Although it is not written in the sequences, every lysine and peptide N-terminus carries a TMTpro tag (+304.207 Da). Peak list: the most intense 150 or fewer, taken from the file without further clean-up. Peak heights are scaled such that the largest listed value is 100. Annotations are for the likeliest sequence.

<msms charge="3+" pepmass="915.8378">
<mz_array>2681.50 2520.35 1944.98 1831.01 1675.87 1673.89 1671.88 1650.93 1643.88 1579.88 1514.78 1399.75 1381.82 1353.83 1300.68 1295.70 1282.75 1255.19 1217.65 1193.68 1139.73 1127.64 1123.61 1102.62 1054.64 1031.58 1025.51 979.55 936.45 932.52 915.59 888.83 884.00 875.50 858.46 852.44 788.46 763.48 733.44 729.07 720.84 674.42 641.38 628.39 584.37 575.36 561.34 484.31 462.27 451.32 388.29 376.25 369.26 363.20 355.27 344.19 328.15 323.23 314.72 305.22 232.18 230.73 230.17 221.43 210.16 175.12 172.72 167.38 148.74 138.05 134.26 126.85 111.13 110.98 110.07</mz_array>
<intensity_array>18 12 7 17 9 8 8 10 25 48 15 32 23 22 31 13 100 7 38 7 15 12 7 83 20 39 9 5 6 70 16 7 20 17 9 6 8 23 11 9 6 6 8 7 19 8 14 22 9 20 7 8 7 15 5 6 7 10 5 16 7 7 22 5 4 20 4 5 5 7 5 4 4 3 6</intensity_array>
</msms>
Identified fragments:
mz,ion
175.12,y(1)
363.20,y(3)
462.27,y(4)
561.34,y(5)
674.42,y(6)
788.46,y(7)
875.50,y(8)
932.52,y(9)
1031.58,y(10)
1102.62,y(11)
1217.65,y(12)
369.26,b(1)^2
484.31,b(3)^2
1054.64,b(4)
584.37,b(5)^2
1282.75,b(6)
1381.82,b(7)
1643.88,b(9)
858.46,y(8)-NH3
1300.68,y(13)-CH4SO
1399.75,y(14)-CH4SO
1514.78,y(15)-CH4SO
1944.98,y(19)-CH4SO
575.36,b(5)-H2O^2
1579.88,b(9)-CH4SO
1650.93,b(10)-CH4SO
1353.83,a(7)
305.22,whole tag
Best hit: KTESIDVM(ox)DAVGSNIVVSTR
Confidence in the match: 0.99
Competing matches: none in contention
Modifications: oxidation on M8
Monoisotopic mass: 2744.4875 Da
Mass error: +1.5 ppm
Intensity explained: 63%
Backbone bonds with an ion: 17 of 19
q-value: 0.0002
Source protein: NADH-ubiquinone oxidoreductase 75 kDa subunit, mitochondrial (Ndufs1, Q91VD9)
Position in protein: 247-266
Protein's organism: Mus musculus
Measured neutral mass: 2744.492 Da
Order not shown by the fragments: T2-E3, S18-T19

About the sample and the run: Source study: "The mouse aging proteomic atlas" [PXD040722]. Biological source: Mus musculus. Sample details: strain: C57BL/6J; genotype: wild type; mixed in run: ages 6, 15, 24 and 30 months. Proteolysis was carried out with trypsin. The instrument was Orbitrap Fusion Lumos.